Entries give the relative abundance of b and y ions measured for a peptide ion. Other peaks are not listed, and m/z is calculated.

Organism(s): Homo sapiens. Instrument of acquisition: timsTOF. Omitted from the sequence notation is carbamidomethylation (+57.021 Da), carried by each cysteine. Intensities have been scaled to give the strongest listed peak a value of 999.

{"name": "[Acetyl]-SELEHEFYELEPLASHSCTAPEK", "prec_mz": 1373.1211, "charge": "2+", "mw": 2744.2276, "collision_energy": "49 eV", "data": {"276.155": [999, "y2"], "545.293": [437, "y5"], "929.415": [789, "y8"], "1297.620": [260, "y12"], "1448.622": [336, "b11"]}}

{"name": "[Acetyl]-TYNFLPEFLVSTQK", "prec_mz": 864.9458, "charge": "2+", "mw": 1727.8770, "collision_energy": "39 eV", "data": {"307.129": [484, "b2"], "376.219": [371, "y3"], "421.172": [999, "b3"], "463.251": [201, "y4"], "562.320": [443, "y5"], "568.240": [700, "b4"], "675.404": [433, "y6"], "681.324": [422, "b5"], "778.377": [268, "b6"], "822.472": [556, "y7"], "951.515": [525, "y8"], "1048.567": [386, "y9"], "1161.651": [319, "y10"], "1308.720": [525, "y11"], "1422.763": [278, "y12"]}}

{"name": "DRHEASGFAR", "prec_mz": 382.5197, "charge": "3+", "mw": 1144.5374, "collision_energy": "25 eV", "data": {"246.156": [287, "y2"], "269.622": [248, "b4²⁺"], "272.135": [386, "b2"], "305.141": [259, "b5²⁺"], "377.167": [500, "b7²⁺"], "393.224": [235, "y3"], "409.194": [619, "b3"], "450.246": [334, "y4"], "537.278": [999, "y5"], "538.237": [233, "b4"], "608.315": [579, "y6"], "609.274": [230, "b5"], "696.306": [145, "b6"], "737.358": [308, "y7"], "753.327": [124, "b7"]}}

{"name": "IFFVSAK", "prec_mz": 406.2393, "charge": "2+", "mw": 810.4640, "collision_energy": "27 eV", "data": {"261.160": [238, "b2"], "305.182": [380, "y3"], "404.250": [425, "y4"], "551.319": [955, "y5"], "594.329": [206, "b5"], "698.387": [999, "y6"]}}

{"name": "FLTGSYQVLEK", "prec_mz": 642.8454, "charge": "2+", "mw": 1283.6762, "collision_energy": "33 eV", "data": {"261.160": [849, "b2"], "389.239": [601, "y3"], "616.366": [902, "y5"], "779.430": [999, "y6"], "797.383": [494, "b7"], "866.462": [644, "y7"], "923.483": [333, "y8"], "1024.531": [494, "y9"]}}

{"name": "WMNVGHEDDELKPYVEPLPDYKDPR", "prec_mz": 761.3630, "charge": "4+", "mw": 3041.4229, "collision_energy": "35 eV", "data": {"272.172": [999, "y2"], "339.682": [691, "y5²⁺"], "387.199": [349, "y3"], "432.170": [304, "b3"], "445.722": [304, "y7²⁺"], "550.790": [541, "y9²⁺"], "615.312": [492, "y10²⁺"], "678.357": [327, "y5"], "725.319": [229, "b6"], "727.822": [282, "b12²⁺"], "793.384": [124, "y6"], "794.904": [428, "y13²⁺"], "854.361": [199, "b7"], "857.880": [323, "b14²⁺"], "890.437": [244, "y7"], "907.414": [274, "b15²⁺"], "971.936": [150, "b16²⁺"], "1020.462": [158, "b17²⁺"], "1077.004": [150, "b18²⁺"], "1084.415": [252, "b9"], "1100.573": [150, "y9"], "1183.044": [176, "b20²⁺"], "1213.458": [282, "b10"], "1228.092": [210, "y20²⁺"], "1326.542": [259, "b11"], "1454.637": [135, "b12"]}}

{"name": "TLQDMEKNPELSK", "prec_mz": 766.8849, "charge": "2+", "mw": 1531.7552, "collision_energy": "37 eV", "data": {"347.229": [999, "y3"], "718.308": [872, "b6"], "815.462": [472, "y7"], "944.505": [881, "y8"], "960.445": [908, "b8"], "1075.545": [354, "y9"]}}

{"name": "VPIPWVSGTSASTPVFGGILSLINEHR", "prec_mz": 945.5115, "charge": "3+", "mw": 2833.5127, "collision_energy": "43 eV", "data": {"310.213": [448, "b3"], "312.178": [251, "y2"], "391.219": [473, "y6²⁺"], "407.265": [188, "b4"], "434.735": [401, "y7²⁺"], "441.220": [182, "y3"], "491.277": [303, "y8²⁺"], "547.819": [144, "y9²⁺"], "555.263": [421, "y4"], "576.330": [624, "y10²⁺"], "593.345": [222, "b5"], "604.841": [294, "y11²⁺"], "668.347": [421, "y5"], "678.375": [840, "y12²⁺"], "692.413": [713, "b6"], "727.909": [185, "y13²⁺"], "776.436": [471, "y14²⁺"], "779.445": [456, "b7"], "781.432": [260, "y6"], "826.960": [315, "y15²⁺"], "836.466": [690, "b8"], "868.464": [797, "y7"], "870.476": [133, "y16²⁺"], "905.994": [217, "y17²⁺"], "937.514": [150, "b9"], "949.510": [670, "y18²⁺"], "981.548": [999, "y8"], "1000.034": [139, "y19²⁺"], "1024.546": [95, "b10"], "1028.545": [251, "y20²⁺"], "1072.061": [217, "y21²⁺"], "1094.632": [393, "y9"], "1095.583": [384, "b11"], "1121.595": [413, "y22²⁺"], "1151.653": [292, "y10"], "1182.615": [225, "b12"], "1208.675": [124, "y11"], "1214.635": [173, "y23²⁺"], "1263.161": [309, "y24²⁺"], "1283.663": [522, "b13"], "1319.703": [274, "y25²⁺"], "1330.708": [193, "b26²⁺"], "1355.743": [217, "y12"], "1454.811": [188, "y13"], "1479.784": [243, "b15"], "1551.864": [101, "y14"], "1626.853": [300, "b16"]}}

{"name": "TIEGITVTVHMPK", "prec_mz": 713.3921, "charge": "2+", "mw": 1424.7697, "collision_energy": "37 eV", "data": {"344.182": [538, "b3"], "375.206": [705, "y3"], "401.203": [713, "b4"], "512.265": [824, "y4"], "514.287": [377, "b5"], "611.333": [594, "y5"], "712.381": [405, "y6"], "714.403": [587, "b7"], "811.449": [224, "y7"], "815.451": [426, "b8"], "912.497": [468, "y8"], "914.519": [552, "b9"], "1025.581": [999, "y9"], "1051.578": [370, "b10"], "1082.603": [419, "y10"], "1211.645": [482, "y11"]}}